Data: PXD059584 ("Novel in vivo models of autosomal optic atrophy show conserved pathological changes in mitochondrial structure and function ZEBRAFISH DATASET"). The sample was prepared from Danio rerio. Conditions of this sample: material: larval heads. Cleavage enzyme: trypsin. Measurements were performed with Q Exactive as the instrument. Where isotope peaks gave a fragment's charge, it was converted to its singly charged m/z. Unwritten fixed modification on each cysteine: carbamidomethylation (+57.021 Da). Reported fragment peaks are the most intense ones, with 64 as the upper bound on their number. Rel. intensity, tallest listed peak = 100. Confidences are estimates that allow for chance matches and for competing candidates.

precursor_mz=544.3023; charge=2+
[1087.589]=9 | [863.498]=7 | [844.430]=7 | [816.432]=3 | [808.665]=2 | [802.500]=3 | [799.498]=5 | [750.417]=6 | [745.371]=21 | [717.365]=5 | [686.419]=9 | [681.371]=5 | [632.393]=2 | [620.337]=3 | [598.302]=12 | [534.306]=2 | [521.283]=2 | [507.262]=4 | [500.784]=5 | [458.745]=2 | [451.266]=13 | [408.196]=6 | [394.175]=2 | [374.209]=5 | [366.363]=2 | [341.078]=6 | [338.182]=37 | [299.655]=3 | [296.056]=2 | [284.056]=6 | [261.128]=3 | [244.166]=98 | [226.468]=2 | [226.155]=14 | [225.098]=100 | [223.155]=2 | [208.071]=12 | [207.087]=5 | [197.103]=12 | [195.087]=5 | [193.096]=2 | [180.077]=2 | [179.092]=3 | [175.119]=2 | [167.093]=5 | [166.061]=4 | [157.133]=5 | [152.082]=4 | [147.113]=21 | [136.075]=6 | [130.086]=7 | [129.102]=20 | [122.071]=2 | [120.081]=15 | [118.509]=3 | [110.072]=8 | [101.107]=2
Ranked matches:
1. SHILM[Oxidation]FVPK | very strong, 99%
Elemental formula: C51H82N12O12S; Calculated monoisotopic mass: 1086.5896 Da; Error: +0.4 ppm; Matched intensity: 81%; Cleavages seen: 8 of 8; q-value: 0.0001; Protein: Protein disulfide-isomerase (p4hb, A0A0R4IPV5); Species: Danio rerio; Measured neutral mass: 1086.590 Da; Residues the ladder does not order: none
Ions assigned:
[1087.589]=9 (precursor) | [863.498]=7 (y7) | [844.430]=7 (b7) | [816.432]=3 (none) | [808.665]=2 (none) | [802.500]=3 (none) | [799.498]=5 (none) | [750.417]=6 (y6) | [745.371]=21 (b6) | [717.365]=5 (none) | [686.419]=9 (y6-CH4SO) | [681.371]=5 (b6-CH4SO) | [632.393]=2 (none) | [620.337]=3 (none) | [598.302]=12 (b5) | [534.306]=2 (b5-CH4SO) | [521.283]=2 (none) | [507.262]=4 (int(LM[Oxidation]FV)) | [500.784]=5 (y8 2+) | [458.745]=2 (none) | [451.266]=13 (b4) | [408.196]=6 (int(LM[Oxidation]F)) | [394.175]=2 (none) | [374.209]=5 (int(ILM[Oxidation])) | [366.363]=2 (none) | [341.078]=6 (none) | [338.182]=37 (b3) | [299.655]=3 (b5 2+) | [296.056]=2 (none) | [284.056]=6 (none) | [261.128]=3 (int(LM[Oxidation])) | [244.166]=98 (y2) | [226.468]=2 (none) | [226.155]=14 (y2-H2O) | [225.098]=100 (b2) | [223.155]=2 (none) | [208.071]=12 (none) | [207.087]=5 (b2-H2O) | [197.103]=12 (a2) | [195.087]=5 (none) | [193.096]=2 (none) | [180.077]=2 (none) | [179.092]=3 (none) | [175.119]=2 (none) | [167.093]=5 (none) | [166.061]=4 (none) | [157.133]=5 (none) | [152.082]=4 (none) | [147.113]=21 (y1) | [136.075]=6 (none) | [130.086]=7 (y1-NH3) | [129.102]=20 (y1-H2O) | [122.071]=2 (none) | [120.081]=15 (F immonium) | [118.509]=3 (none) | [110.072]=8 (H immonium) | [101.107]=2 (K immonium)